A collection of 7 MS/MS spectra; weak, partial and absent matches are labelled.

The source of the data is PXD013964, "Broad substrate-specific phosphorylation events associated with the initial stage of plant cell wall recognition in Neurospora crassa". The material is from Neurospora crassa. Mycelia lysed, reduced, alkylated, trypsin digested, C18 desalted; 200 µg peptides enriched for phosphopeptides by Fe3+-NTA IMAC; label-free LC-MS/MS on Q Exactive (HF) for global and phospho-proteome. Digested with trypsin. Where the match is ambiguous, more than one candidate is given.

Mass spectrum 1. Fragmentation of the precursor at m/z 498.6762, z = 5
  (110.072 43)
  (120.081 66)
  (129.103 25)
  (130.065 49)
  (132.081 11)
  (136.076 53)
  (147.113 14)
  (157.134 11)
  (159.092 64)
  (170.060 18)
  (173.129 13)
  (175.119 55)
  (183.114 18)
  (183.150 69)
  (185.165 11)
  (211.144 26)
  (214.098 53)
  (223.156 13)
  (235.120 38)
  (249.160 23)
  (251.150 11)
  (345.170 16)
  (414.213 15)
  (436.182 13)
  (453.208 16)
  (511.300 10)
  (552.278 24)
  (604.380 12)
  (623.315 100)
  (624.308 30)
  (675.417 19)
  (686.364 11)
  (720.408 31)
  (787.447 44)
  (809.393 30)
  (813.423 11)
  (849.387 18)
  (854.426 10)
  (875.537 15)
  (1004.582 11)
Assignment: LNPHIPSVFLTEHETVASTLKR
Est. probability: 0.90
Elemental formula: C112H181N31O33 | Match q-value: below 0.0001 | Species: Neurospora crassa | Neutral mass: 2488.345 Da
Annotation:
immonium F: 120.081
y1: 175.119
immonium H: 110.072
y6: 675.417
y8: 875.537
y5: 604.380
y12²⁺: 686.364
y9: 1004.582

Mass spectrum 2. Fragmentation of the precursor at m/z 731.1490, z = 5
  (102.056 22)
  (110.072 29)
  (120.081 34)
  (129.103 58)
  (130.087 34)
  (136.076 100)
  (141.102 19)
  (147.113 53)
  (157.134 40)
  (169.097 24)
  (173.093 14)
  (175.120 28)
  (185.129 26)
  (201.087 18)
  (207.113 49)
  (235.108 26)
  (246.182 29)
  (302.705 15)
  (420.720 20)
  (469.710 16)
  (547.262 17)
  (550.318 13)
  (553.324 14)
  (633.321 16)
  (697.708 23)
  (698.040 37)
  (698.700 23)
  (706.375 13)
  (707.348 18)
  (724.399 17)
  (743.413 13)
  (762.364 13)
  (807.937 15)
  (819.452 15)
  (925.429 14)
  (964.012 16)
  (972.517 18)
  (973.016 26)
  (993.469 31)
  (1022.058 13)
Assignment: AILEEKKSFDASAANVRPFSEST[Phospho]PAYENASDVK
Est. probability: 0.20
Runners-up: AILEEKKSFDAS[Phospho]AANVRPFSESTPAYENASDVK (0.10); AILEEKKS[Phospho]FDASAANVRPFSESTPAYENASDVK (0.10); AILEEKKSFDASAANVRPFSES[Phospho]TPAYENASDVK (0.10)
Localization is not certain.
Neutral mass: 3650.709 Da
Annotation (top candidate):
immonium Y: 136.076
y1-H2O: 129.103
y1: 147.113
a2: 157.134
immonium F: 120.081
y1-NH3: 130.087
y2: 246.182
b2: 185.129
immonium E: 102.056
y10²⁺: 547.262
y6: 633.321
y8: 925.429
y7: 762.364

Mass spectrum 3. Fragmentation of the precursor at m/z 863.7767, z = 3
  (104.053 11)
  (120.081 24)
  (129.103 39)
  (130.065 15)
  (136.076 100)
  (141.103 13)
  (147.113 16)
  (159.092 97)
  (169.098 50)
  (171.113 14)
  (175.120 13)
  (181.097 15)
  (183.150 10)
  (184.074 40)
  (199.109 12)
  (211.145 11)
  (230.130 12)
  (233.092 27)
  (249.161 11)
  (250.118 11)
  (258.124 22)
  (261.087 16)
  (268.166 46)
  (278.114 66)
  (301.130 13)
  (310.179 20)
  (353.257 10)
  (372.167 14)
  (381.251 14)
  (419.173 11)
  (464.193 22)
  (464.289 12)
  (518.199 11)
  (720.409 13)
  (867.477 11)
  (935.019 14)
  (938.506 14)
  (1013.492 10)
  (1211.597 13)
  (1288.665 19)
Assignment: YNWAWPAVLTVFKEEGFGALYK
Est. probability: 0.90
Elemental formula: C128H177N27O31 | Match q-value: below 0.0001 | Species: Neurospora crassa | Neutral mass: 2588.308 Da
Annotation:
immonium Y: 136.076
immonium W: 159.092
b2: 278.114
int PA: 169.098
int PAV: 268.166
y1-H2O: 129.103
immonium F: 120.081
int WA: 258.124
b3: 464.193
y2: 310.179
y11: 1288.665
b2-NH3: 261.087
y1: 147.113
int PAVL: 381.251
int NWA: 372.167
int AV: 171.113
y17²⁺: 935.019
int PA-CO: 141.103
int NW: 301.130
int WA-CO: 230.130
b4-NH3: 518.199
a2: 250.118
y9: 1013.492

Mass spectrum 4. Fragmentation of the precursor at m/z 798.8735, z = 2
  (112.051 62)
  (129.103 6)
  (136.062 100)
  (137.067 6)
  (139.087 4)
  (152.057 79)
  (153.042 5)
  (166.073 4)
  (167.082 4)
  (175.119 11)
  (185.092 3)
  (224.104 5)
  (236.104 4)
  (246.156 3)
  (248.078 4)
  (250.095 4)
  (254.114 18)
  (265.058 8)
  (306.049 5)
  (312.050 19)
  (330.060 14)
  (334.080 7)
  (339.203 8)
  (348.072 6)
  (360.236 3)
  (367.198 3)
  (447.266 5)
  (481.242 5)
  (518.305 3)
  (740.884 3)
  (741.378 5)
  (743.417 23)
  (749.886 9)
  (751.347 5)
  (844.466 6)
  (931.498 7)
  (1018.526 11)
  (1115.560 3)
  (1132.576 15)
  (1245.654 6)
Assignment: S[Phospho]PSLNSSTPQASGKR
Est. probability: 0.95
Elemental formula: C61H106N21O27P | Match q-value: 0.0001 | Species: Neurospora crassa | Neutral mass: 1595.732 Da
Annotation:
y7: 743.417
b3-H3PO4: 254.114
y11: 1132.576
y1: 175.119
y10: 1018.526
prec-H3PO4²⁺: 749.886
b2: 265.058
b3-H2O: 334.080
y9: 931.498
y8: 844.466
y12: 1245.654
y4: 447.266
b5-H3PO4: 481.242
b2-H3PO4: 167.082
y5: 518.305
y3: 360.236
b4-H3PO4: 367.198

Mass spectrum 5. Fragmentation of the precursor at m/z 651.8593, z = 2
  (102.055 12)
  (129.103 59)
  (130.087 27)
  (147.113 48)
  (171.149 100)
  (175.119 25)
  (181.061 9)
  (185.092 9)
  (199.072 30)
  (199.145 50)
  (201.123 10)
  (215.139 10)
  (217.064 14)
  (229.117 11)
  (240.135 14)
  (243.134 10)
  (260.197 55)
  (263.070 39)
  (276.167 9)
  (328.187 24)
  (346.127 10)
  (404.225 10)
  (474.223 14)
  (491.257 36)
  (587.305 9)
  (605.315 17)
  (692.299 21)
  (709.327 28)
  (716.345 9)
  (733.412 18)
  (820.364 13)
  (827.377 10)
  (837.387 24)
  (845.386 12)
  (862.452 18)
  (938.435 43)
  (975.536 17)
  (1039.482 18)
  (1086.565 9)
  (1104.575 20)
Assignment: VVELEKTEDIK
Est. probability: 0.99
Elemental formula: C57H99N13O21 | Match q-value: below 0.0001 | Species: Neurospora crassa | Neutral mass: 1301.704 Da
Annotation:
a2: 171.149
y1-H2O: 129.103
y2: 260.197
b2: 199.145
y1: 147.113
y1-NH3: 130.087
b3: 328.187
y9: 1104.575
y6: 733.412
y7: 862.452
y5: 605.315
y8: 975.536
int KTED: 474.223
immonium E: 102.055
int VE: 229.117
int EL-CO: 215.139
int TED: 346.127
int EL: 243.134
int VE-CO: 201.123
y5-H2O: 587.305
y9-H2O: 1086.565

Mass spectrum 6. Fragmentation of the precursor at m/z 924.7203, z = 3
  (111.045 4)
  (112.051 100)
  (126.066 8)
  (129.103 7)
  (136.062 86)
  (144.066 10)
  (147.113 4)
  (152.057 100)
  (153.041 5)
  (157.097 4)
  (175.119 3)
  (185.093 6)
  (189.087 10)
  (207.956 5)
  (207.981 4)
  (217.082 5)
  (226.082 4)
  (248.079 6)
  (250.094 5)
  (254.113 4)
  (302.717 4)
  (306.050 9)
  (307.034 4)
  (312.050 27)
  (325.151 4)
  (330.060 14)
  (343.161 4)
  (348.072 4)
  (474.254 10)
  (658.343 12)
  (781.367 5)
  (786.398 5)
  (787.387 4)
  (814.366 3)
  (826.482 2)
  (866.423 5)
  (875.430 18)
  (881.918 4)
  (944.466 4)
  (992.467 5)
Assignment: DTPS[Phospho]SASSVHSEKS[Phospho]GPNGTGAPSPTEK
Est. probability: 0.20
Runners-up: DTPSS[Phospho]ASSVHSEKS[Phospho]GPNGTGAPSPTEK (0.20); DTPSSAS[Phospho]SVHSEKS[Phospho]GPNGTGAPSPTEK (0.10); DTPSSASS[Phospho]VHSEKS[Phospho]GPNGTGAPSPTEK (0.05)
Localization is not certain.
Neutral mass: 2771.139 Da
Annotation (top candidate):
y6: 658.343
y4: 474.254
a2: 189.087
y1-H2O: 129.103
b2: 217.082
y8: 786.398
y18-H3PO4²⁺: 881.918
y1: 147.113
y10: 944.466
b9-H3PO4: 814.366

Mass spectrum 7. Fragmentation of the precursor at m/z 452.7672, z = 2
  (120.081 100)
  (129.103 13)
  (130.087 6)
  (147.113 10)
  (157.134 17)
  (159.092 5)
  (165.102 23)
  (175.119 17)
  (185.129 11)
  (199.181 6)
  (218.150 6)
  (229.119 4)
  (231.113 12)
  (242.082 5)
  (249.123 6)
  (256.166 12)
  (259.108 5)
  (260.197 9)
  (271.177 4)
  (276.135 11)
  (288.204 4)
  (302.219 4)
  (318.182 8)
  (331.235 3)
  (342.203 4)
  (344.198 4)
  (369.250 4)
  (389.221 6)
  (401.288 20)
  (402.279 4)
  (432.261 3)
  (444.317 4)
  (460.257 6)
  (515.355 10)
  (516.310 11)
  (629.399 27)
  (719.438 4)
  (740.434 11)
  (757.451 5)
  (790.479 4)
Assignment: FQLDLIR
Est. probability: 0.99
Elemental formula: C42H69N11O11 | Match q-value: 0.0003 | Species: Neurospora crassa | Neutral mass: 903.520 Da
Annotation:
immonium F: 120.081
y5: 629.399
y3: 401.288
y1: 175.119
b2: 276.135
y4: 516.310
y6-NH3: 740.434
b3: 389.221
b2-NH3: 259.108
y6: 757.451
int LDL: 342.203
int LD: 229.119
y2-NH3: 271.177
y2: 288.204